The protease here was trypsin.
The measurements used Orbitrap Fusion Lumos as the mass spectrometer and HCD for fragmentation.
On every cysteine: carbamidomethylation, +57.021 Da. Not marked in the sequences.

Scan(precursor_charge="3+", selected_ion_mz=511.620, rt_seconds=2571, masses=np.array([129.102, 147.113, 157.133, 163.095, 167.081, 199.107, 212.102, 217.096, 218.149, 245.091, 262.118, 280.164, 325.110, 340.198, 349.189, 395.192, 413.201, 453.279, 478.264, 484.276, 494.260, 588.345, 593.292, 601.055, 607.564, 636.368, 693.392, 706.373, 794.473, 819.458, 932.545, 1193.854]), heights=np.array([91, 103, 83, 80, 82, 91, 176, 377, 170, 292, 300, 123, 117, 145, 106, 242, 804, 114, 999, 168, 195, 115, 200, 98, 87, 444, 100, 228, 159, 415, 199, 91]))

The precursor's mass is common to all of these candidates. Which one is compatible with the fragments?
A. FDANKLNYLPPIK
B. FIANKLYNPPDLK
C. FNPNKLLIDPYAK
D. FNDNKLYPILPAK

The peptide is FNPNKLLIDPYAK (C).

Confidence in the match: confident
Labelled peaks:
ion	m/z
y1	147.113
y2	218.149
y4	478.264
y5	593.292
y6	706.373
y7	819.458
y8	932.545
y11^2	636.368
y12^2	693.392
b2	262.118
y1-H2O	129.102
b2-NH3	245.091
b6-NH3^2	349.189
int. NP	212.102
int. PNK	340.198
int. PNKL	453.279